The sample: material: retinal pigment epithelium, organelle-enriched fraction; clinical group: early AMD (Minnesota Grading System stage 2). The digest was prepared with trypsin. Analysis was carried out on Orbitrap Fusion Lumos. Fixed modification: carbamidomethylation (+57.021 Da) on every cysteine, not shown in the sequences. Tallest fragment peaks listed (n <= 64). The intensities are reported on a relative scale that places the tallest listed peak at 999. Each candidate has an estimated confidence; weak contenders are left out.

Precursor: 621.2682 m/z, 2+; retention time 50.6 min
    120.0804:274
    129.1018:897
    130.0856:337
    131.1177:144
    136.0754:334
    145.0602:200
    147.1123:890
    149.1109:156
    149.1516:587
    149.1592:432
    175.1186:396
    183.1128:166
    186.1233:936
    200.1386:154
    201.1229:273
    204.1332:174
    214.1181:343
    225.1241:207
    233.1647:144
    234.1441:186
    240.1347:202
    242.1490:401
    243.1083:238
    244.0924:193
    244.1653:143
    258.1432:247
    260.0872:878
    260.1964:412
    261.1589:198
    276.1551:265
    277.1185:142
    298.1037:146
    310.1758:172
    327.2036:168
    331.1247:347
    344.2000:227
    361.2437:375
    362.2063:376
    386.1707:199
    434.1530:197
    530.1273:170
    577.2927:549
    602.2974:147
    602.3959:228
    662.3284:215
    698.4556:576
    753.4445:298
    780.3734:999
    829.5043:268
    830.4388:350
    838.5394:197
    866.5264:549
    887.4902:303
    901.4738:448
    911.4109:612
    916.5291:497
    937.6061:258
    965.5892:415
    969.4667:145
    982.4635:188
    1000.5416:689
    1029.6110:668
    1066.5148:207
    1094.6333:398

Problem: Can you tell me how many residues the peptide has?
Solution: Number of residues: 12.

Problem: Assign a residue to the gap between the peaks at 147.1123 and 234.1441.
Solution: Gap 87.0318: serine (S), residue mass 87.0320.

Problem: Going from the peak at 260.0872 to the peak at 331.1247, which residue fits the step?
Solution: The observed gap, 71.0375, agrees with the residue mass of alanine (A), 71.0371.

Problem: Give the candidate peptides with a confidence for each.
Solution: {"SGDAMGMNMISK": "very strong"}

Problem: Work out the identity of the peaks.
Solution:
- y1, 147.1123
- y2, 234.1441
- y7, 780.3734
- y8, 911.4109
- b2, 145.0602
- b3, 260.0872
- b4, 331.1247
- y1-H2O, 129.1018
- y1-NH3, 130.0856
- int. GDA, 244.0924
- int. MGMN, 434.1530
Probable second peptide in the scan: NVLSMPIVNKK (2+), giving b2 214.1181, b3 327.2036, y6 698.4556, y8 916.5291, y9 1029.6110